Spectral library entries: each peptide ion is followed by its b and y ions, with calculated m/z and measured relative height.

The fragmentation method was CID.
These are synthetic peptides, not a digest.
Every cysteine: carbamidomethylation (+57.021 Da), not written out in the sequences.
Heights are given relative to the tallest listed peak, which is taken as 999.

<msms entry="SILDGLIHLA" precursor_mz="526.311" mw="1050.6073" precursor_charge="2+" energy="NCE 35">
<moz>201.123 203.139 312.197 314.207 340.198 369.711 425.245 426.253 429.234 453.282 481.787 486.256 566.366 599.340 623.388 712.424 738.414 849.483 851.499 962.567 964.583</moz>
<relInt>365 65 5 153 293 3 79 251 157 327 142 34 66 190 273 173 373 220 999 18 2</relInt>
<ion>"b2" "y2" "y6^2" "b3" "y3" "y7^2" "b8^2" "y8^2" "b4" "y4" "b9^2" "b5" "y5" "b6" "y6" "b7" "y7" "b8" "y8" "b9" "y9"</ion>
</msms>

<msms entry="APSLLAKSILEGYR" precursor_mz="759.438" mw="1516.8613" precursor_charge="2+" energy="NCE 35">
<moz>256.129 338.182 341.218 369.213 395.204 419.227 441.276 482.297 483.274 524.246 553.334 562.340 575.335 631.877 637.330 672.382 675.393 681.429 723.919 750.414 768.461 837.446 881.545 965.541 994.630 1036.579 1123.672 1149.663 1180.694 1262.747 1343.757 1349.779</moz>
<relInt>23 12 44 65 214 20 26 139 70 128 184 15 46 105 183 23 158 160 235 999 29 777 56 456 74 561 117 206 15 33 37 52</relInt>
<ion>"b3" "y2" "b7^2" "b4" "y3" "y7^2" "b9^2" "b5" "y8^2" "y4" "b6" "b11^2" "y10^2" "y11^2" "y5" "b13^2" "y12^2" "b7" "y13^2" "y6" "b8" "y7" "b9" "y8" "b10" "y9" "b11" "y10" "b12" "y11" "b13" "y12"</ion>
</msms>

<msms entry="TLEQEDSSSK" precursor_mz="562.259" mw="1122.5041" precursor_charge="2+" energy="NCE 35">
<moz>215.139 234.145 262.122 321.177 344.182 390.672 408.209 455.193 472.240 511.735 523.236 601.283 652.278 716.310 780.337 803.342 890.374 909.380 977.406 1022.464</moz>
<relInt>302 86 47 72 165 82 196 311 179 230 398 103 284 158 516 42 145 999 246 5</relInt>
<ion>"b2" "y2" "y5^2" "y3" "b3" "y7^2" "y4" "y8^2" "b4" "y9^2" "y5" "b5" "y6" "b6" "y7" "b7" "b8" "y8" "b9" "y9"</ion>
</msms>

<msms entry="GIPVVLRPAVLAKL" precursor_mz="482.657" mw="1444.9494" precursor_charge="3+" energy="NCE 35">
<moz>171.113 260.197 268.166 272.197 331.234 356.242 367.234 368.247 416.774 434.292 444.318 452.292 466.302 490.834 501.827 540.369 543.386 558.369 579.386 589.903 614.424 638.429 711.476 735.488 832.540 867.577</moz>
<relInt>40 1 5 1 1 29 12 164 27 38 3 2 25 41 1 46 1 2 16 22 1 999 100 13 8 1</relInt>
<ion>"b2" "y2" "b3" "y5^2" "y3" "y7^2" "b4" "b7^2" "b8^2" "y8^2" "y4" "b9^2" "b5" "y9^2" "b10^2" "y10^2" "y5" "b11^2" "b6" "y11^2" "y6" "y12^2" "y7" "b7" "b8" "y8"</ion>
</msms>

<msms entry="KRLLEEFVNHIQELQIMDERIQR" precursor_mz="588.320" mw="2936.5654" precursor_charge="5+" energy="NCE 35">
<moz>171.129 175.119 191.459 214.143 256.189 257.157 285.203 286.685 303.178 316.496 339.203 351.206 354.190 377.217 385.232 396.877 398.287 408.720 416.262 422.903 434.571 458.766 460.598 474.240 503.284 508.300 511.371 520.272 530.782 546.298 565.322 572.363 594.811 603.653 626.679 633.851 640.414 641.667 651.353 664.374 690.393 701.405 708.054 715.875 723.713 746.396 754.423 766.727 769.457 779.904 789.411 816.432 818.944 836.446 841.444 847.436 875.486 879.139 904.975 916.525 937.164 939.515 947.473 961.997 996.057 1011.531 1015.594 1060.557 1061.578 1119.091 1129.636 1149.587 1188.615 1301.699 1379.779 1405.243 1507.838</moz>
<relInt>2 28 5 11 11 7 14 155 31 8 13 999 41 35 53 18 27 67 58 165 21 49 78 257 130 81 72 40 410 304 98 111 187 102 233 370 84 233 173 97 171 103 93 423 768 206 139 209 83 864 53 50 376 146 17 20 205 17 18 25 5 425 16 24 121 9 17 4 6 7 11 2 2 1 2 1 1</relInt>
<ion>"b4^3" "y1" "y4^3" "b5^3" "b4^2" "b6^3" "b2" "y4^2" "y2" "y7^3" "b8^3" "y5^2" "y8^3" "b9^3" "b6^2" "y9^3" "b3" "y6^2" "y3" "b10^3" "y10^3" "b7^2" "b11^3" "y7^2" "b12^3" "b8^2" "b4" "y12^3" "y8^2" "b13^3" "b9^2" "y4" "y9^2" "y14^3" "b15^3" "b10^2" "b5" "y15^3" "y10^2" "b16^3" "b11^2" "y5" "b17^3" "y11^2" "y17^3" "b18^3" "b12^2" "y18^3" "b6" "y12^2" "b19^3" "y6" "b13^2" "y13^2" "b20^3" "y20^3" "b14^2" "b21^3" "y14^2" "b7" "y22^3" "b15^2" "y7" "y15^2" "b16^2" "y16^2" "b8" "y8" "b17^2" "b18^2" "b9" "y18^2" "y9" "y10" "b11" "y22^2" "b12"</ion>
</msms>

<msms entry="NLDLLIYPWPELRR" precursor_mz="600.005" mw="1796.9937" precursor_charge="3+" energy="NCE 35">
<moz>175.119 228.134 287.177 331.220 343.161 428.743 444.304 456.245 477.269 558.801 569.329 573.347 615.343 670.399 671.885 682.413 728.427 785.941 812.448 842.483 845.477 942.529 953.532 1128.609 1354.704</moz>
<relInt>1 94 1 1 64 10 1 74 36 295 99 1 221 1 359 64 251 999 1 12 8 1 1 1 1</relInt>
<ion>"y1" "b2" "y4^2" "y2" "b3" "y6^2" "y3" "b4" "y7^2" "y8^2" "b5" "y4" "y9^2" "y5" "y10^2" "b6" "y11^2" "y12^2" "b13^2" "y13^2" "b7" "b8" "y7" "b9" "b11"</ion>
</msms>

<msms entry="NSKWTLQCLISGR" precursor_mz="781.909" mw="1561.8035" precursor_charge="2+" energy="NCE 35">
<moz>232.140 319.172 330.177 353.189 417.219 432.257 516.257 524.284 545.341 566.284 617.304 617.324 666.342 681.372 705.371 724.888 730.388 833.430 858.447 946.514 1018.477 1047.562 1131.562 1233.641 1244.646 1331.678 1361.736 1388.699 1448.768</moz>
<relInt>39 210 103 16 63 166 264 25 175 50 198 198 103 908 450 294 376 474 103 469 61 954 90 999 162 59 29 89 2</relInt>
<ion>"y2" "y3" "b3" "y6^2" "y7^2" "y4" "b4" "y9^2" "y5" "b9^2" "b5" "y10^2" "b11^2" "y11^2" "y6" "y12^2" "b6" "y7" "b7" "y8" "b8" "y9" "b9" "y10" "b10" "b11" "y11" "b12" "y12"</ion>
</msms>